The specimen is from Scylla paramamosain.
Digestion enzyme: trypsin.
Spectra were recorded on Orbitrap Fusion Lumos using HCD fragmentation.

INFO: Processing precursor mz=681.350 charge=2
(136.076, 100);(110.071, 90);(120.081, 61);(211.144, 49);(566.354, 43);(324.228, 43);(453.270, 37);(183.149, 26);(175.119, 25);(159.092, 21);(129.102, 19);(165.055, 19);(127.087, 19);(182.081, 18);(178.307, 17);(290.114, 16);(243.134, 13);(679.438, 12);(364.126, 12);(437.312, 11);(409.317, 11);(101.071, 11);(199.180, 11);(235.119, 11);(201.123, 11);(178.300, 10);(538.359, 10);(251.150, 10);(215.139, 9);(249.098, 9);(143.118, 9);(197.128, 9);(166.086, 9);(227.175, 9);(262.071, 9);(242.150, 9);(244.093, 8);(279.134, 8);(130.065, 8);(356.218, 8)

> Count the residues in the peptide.
Residues: 12.

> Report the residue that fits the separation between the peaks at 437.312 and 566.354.
The observed gap, 129.042, agrees with the residue mass of glutamate (E), 129.043.

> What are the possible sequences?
{"LPLIEIQDSGNY": "almost certain"}

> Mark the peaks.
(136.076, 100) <immonium Y>;(110.071, 90) <none>;(120.081, 61) <none>;(211.144, 49) <b(2)>;(566.354, 43) <b(5)>;(324.228, 43) <b(3)>;(453.270, 37) <internal-PLIE>;(183.149, 26) <a(2)>;(175.119, 25) <none>;(159.092, 21) <none>;(129.102, 19) <none>;(165.055, 19) <none>;(127.087, 19) <none>;(182.081, 18) <y(1)>;(178.307, 17) <none>;(290.114, 16) <none>;(243.134, 13) <none>;(679.438, 12) <b(6)>;(364.126, 12) <none>;(437.312, 11) <b(4)>;(409.317, 11) <a(4)>;(101.071, 11) <immonium Q>;(199.180, 11) <none>;(235.119, 11) <none>;(201.123, 11) <none>;(178.300, 10) <none>;(538.359, 10) <a(5)>;(251.150, 10) <none>;(215.139, 9) <none>;(249.098, 9) <none>;(143.118, 9) <none>;(197.128, 9) <none>;(166.086, 9) <none>;(227.175, 9) <none>;(262.071, 9) <none>;(242.150, 9) <none>;(244.093, 8) <none>;(279.134, 8) <none>;(130.065, 8) <none>;(356.218, 8) <internal-LIE>

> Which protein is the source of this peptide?
Basement membrane-specific heparan sulfate proteoglycan core protein (O3P69_003490, A0AAW0UMJ9), residues 1820 to 1831.

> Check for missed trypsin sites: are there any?
Zero missed sites.